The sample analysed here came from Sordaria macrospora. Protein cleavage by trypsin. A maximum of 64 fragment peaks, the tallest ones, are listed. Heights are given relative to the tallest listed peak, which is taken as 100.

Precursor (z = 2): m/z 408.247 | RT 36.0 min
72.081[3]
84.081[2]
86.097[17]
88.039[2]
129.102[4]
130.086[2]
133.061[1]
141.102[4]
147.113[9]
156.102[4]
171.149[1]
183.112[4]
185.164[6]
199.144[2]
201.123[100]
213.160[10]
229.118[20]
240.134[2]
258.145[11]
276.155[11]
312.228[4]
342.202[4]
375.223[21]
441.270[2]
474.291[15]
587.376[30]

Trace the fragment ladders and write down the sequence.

The precursor has m/z 408.247 and charge 2+, which gives a neutral mass of 814.479 Da.

Take water plus a proton (19.018) as the start and read the y series from the C-terminus:
y1 147.113: +128.095 = K
y2 276.155: +129.042 = E
y3 375.223: +99.068 = V
y4 474.291: +99.068 = V
y5 587.376: +113.085 = L/I
What remains between the final y ion and the whole peptide (MH+)? 228.11 = maybe D + L/I, or E + V, or M + P; order not shown

Start at 1.007 (a proton) and follow the b series from the N-terminus:
b2 229.118: +228.111 = maybe D + L/I, or E + V, or M + P; order not shown
b3 342.202: +113.084 = L/I
b4 441.270: +99.068 = V
MH+ - H2O - last b ion: 356.21 = residues not identified by this step

Partial sequence: <gap 228.111>LVVEK. L = Leu or Ile.

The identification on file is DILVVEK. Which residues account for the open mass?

228.111 Da is DI, whose residues add up to 228.111.
Its calculated mass is 814.480 Da, and the precursor gives 814.479.

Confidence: very strong
Assignments:
y1: 147.113
y2: 276.155
y3: 375.223
y4: 474.291
y5: 587.376
b2: 229.118
b3: 342.202
b4: 441.270
y1-18: 129.102
y1-17: 130.086
y2-18: 258.145
a1: 88.039
a2: 201.123
internal VV-28: 171.149
internal LV-28: 185.164
internal VV: 199.144
internal LV: 213.160
internal LVV: 312.228
Imm-V: 72.081
Imm-K-17: 84.081
Imm-L/I: 86.097